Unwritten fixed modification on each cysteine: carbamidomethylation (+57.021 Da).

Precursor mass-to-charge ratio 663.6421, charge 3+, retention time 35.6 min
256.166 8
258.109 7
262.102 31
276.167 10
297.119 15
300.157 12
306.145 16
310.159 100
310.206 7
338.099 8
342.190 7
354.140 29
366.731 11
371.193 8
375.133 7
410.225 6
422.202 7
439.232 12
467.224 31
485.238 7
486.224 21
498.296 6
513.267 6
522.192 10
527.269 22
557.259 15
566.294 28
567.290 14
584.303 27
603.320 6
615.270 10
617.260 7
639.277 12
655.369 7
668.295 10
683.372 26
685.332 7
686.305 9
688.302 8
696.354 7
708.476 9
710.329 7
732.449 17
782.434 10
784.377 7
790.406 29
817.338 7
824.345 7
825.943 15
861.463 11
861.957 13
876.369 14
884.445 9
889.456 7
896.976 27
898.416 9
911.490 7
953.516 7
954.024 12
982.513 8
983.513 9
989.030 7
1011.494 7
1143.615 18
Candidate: EGQGLVVVEAMK[+226.0776]MENE
Est. probability: 90%
Other candidates: nothing close
Modifications: biotinylation on K12 | Calculated mass: 1987.9053 Da | Bond coverage: 9 of 15 | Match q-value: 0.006 | Species: Myxococcus xanthus | Precursor neutral mass: 1987.904 Da | Order not fixed by the main ion series: E1-L5, M13-E14, N15-E16
Peaks accounted for:
262.102 → y2
522.192 → y4
876.369 → y5
485.238 → b5
584.303 → b6
683.372 → b7
782.434 → b8
911.490 → b9
982.513 → b10
297.119 → b3-H2O
354.140 → b4-H2O
467.224 → b5-H2O
566.294 → b6-H2O
300.157 → VEA internal
375.133 → MEN internal
557.259 → AMK[+226.0776] internal
617.260 → MK[+226.0776]M internal
688.302 → AMK[+226.0776]M internal
983.513 → b10 13C

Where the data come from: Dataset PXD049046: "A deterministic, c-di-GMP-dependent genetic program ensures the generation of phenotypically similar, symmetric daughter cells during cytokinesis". Sample organism: Myxococcus xanthus. Sample conditions: material: cells; treatment: biotin 100 µM and cephalexin 35 µg/ml; time: 4 h; medium: 1% CTT liquid medium; extract: streptavidin enrichment of biotinylated proteins, on-bead tryptic digest. Protein cleavage by trypsin. Instrument: Orbitrap Exploris 480; fragmentation: HCD.